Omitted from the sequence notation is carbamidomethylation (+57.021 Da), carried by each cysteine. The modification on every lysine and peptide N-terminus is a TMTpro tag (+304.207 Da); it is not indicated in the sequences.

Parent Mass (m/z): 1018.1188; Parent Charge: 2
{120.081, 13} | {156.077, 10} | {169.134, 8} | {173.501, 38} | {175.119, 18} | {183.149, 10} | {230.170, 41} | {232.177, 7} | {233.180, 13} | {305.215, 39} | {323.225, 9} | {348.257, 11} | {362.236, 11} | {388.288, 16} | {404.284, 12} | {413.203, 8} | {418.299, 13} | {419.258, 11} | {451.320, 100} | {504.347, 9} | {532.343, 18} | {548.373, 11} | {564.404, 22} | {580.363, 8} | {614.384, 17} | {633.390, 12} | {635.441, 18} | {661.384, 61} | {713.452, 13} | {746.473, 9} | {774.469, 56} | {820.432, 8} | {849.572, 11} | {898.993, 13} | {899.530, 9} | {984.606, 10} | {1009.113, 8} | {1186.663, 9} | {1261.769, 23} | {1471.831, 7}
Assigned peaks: [(451.320, "y1 +K"), (564.404, "y2 +I"), (635.441, "y3 +A"), (849.572, "y5 +TL"), (1261.769, "y9"), (362.236, "b1 +G"), (419.258, "b2 +G"), (532.343, "b3 +L"), (661.384, "b4 +E"), (774.469, "b5 +L"), (984.606, "b7 +PL"), (1186.663, "b9 +SD"), (1471.831, "b12 +TLA"), (504.347, "a3"), (633.390, "a4"), (746.473, "a5"), (1009.113, "precursor-H2O++"), (413.203, "int PLSD"), (305.215, "cleaved tag")]
Candidate sequences:
1. GGLELPLSDTLAIK (99%)
Modified residues: only the fixed ones
Elemental formula: C80[13C]14H161N17[15N]4O27
Calculated mass: 2034.2222 Da
Matched intensity: 60%
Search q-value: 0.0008
Measured neutral mass: 2034.223 Da
Order not shown by the fragments: P6-L7, S8-D9, T10-L11

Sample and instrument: Sample source (organism): Rattus norvegicus. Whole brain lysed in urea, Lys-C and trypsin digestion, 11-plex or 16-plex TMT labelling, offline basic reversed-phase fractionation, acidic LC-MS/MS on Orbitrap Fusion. Recorded for this sample: material: whole brain. The enzyme used for digestion was trypsin. Spectra were recorded on Orbitrap Fusion using HCD fragmentation.